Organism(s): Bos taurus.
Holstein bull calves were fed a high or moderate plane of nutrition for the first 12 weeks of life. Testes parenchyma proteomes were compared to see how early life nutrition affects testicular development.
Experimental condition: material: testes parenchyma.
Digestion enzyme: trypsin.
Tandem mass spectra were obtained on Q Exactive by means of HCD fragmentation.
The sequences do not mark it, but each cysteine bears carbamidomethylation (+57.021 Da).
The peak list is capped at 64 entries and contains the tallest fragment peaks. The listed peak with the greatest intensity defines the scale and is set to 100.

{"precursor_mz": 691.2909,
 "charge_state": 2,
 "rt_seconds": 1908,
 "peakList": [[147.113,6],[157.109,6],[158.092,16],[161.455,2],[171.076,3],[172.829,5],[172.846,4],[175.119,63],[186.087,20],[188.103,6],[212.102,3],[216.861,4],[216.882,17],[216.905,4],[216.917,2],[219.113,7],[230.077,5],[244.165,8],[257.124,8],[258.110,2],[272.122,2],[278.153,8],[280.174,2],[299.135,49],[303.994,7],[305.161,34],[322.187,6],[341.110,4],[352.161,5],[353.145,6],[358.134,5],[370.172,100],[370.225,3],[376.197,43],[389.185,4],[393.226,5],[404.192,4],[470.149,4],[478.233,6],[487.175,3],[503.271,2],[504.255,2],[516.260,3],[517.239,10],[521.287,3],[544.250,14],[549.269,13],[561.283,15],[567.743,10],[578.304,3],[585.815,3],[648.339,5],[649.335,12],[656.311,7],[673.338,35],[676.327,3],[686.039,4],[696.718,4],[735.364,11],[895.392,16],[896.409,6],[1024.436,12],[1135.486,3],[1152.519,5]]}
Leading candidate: DNQECSVAAEMK
Certainty: confident, 99%
Elemental formula: C53H88N16O23S2
Calculated monoisotopic mass: 1380.5650 Da
Error: +1.7 ppm
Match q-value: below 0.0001
Protein match: Fetal and adult testis-expressed transcript protein homolog (FATE1, Q95LA0)
Species: Bos taurus
Assigned peaks:
895.392  y8
549.269  y5
1024.436  y9
735.364  y7
567.743  y10-H2O++
278.153  y2
147.113  y1
478.233  y4
230.077  b2
358.134  b3
648.339  y6
1152.519  y10
470.149  b4-NH3
341.110  b3-NH3
389.185  y3-H2O
1135.486  y10-NH3
487.175  b4